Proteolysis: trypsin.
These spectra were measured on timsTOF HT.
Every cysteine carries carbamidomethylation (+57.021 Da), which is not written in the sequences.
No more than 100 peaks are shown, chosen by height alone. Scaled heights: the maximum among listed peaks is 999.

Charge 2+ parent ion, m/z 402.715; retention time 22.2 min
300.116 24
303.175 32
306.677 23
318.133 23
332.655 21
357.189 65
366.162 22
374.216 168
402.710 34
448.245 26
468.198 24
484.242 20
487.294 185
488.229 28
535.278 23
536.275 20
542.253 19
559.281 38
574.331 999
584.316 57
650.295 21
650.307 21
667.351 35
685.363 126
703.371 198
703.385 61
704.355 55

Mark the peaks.
303.175 (y2 +QR), 374.216 (y3 +A), 487.294 (y4 +L), 574.331 (y5 +S), 703.371 (y6 +E), 318.133 (b3 +TES), 357.189 (y3-NH3), 685.363 (y6-H2O), 300.116 (b3-H2O), 484.242 (b5-H2O)

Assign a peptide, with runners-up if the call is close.
TESLAQR (firm)

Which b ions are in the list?
b3.

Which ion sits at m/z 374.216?
Peak at m/z 374.216, assigned y3: the last 3 residues (AQR), charge 1+.

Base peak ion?
Ion: y5. m/z: 574.331. Corresponds to the last 5 residues (SLAQR), charge 1+.

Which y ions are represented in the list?
y2, y3, y4, y5 and y6.